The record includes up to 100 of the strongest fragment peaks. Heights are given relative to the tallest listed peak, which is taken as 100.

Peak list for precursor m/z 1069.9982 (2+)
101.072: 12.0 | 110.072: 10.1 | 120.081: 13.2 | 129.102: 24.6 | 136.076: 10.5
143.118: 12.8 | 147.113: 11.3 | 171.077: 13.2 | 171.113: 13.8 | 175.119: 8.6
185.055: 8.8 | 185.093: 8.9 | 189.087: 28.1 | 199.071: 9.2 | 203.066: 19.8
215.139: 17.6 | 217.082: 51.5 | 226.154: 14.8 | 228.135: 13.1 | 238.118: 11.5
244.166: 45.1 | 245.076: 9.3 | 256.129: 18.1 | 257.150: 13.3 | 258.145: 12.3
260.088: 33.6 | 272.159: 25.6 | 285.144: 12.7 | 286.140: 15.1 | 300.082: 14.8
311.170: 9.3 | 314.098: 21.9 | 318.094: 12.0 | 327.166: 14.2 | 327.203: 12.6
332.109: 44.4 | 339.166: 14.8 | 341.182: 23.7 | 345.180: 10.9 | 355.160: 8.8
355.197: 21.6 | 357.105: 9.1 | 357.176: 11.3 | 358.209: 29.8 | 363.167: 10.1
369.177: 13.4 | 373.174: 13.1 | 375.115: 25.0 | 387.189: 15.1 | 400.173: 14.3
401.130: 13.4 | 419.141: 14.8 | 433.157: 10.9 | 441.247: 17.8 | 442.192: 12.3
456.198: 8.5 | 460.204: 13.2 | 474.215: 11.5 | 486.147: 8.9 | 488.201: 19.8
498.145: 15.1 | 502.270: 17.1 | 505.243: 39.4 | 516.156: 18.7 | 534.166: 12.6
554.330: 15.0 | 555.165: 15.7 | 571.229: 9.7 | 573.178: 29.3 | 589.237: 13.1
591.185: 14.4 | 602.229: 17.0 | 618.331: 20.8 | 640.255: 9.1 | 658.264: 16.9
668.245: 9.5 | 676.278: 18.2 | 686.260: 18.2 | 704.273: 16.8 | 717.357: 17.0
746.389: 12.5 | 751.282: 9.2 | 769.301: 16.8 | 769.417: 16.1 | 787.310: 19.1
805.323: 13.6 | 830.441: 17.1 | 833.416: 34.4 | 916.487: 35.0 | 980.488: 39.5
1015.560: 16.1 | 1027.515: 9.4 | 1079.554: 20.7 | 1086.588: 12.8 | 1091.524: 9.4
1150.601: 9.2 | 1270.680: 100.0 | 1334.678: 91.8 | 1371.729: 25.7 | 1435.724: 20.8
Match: SEDSDGLTPSAVFSQIM[Oxidation]NPK (near certain)
Mods: oxidation on M17
Chemical formula: C90H143N23O35S
Bonds covered: 17 of 19
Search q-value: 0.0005
Termini: one end was not made by the enzyme
Peak identities:
101.072: immonium Q
120.081: immonium F
129.102: y1-H2O
147.113: y1
189.087: a2
199.071: b2-H2O
217.082: b2
226.154: y2-H2O
238.118: internal-PSA-H2O
244.166: y2
256.129: internal-PSA
258.145: internal-SAV
260.088: internal-SDG
272.159: internal-GLT
286.140: internal-DGL
300.082: internal-DSD-H2O
314.098: b3-H2O
318.094: internal-DSD
332.109: b3
341.182: y3-NH3
355.197: internal-PSAV
357.176: internal-TPSA
358.209: y3
363.167: internal-FSQ
373.174: internal-SDGL
375.115: internal-DSDG
387.189: internal-DGLT
401.130: b4-H2O
419.141: b4
441.247: y4-CH4SO
505.243: y4
516.156: b5-H2O
534.166: b5
554.330: y5-CH4SO
573.178: b6-H2O
591.185: b6
618.331: y5
676.278: a7
686.260: b7-H2O
704.273: b7
746.389: y6
769.417: y7-CH4SO
787.310: b8-H2O
805.323: b8
833.416: y7
916.487: y8-CH4SO
980.488: y8
1015.560: y9-CH4SO
1079.554: y9
1086.588: y10-CH4SO
1150.601: y10
1270.680: y12-CH4SO
1334.678: y12
1371.729: y13-CH4SO
1435.724: y13

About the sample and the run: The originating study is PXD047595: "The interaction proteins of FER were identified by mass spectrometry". Organism: Arabidopsis thaliana. The sample: genotype: FER-GFP transgenic; treatment: FER-GFP pull-down. Peptides were produced with trypsin as the protease. The instrument in this experiment was Q Exactive Plus; ions were fragmented by HCD.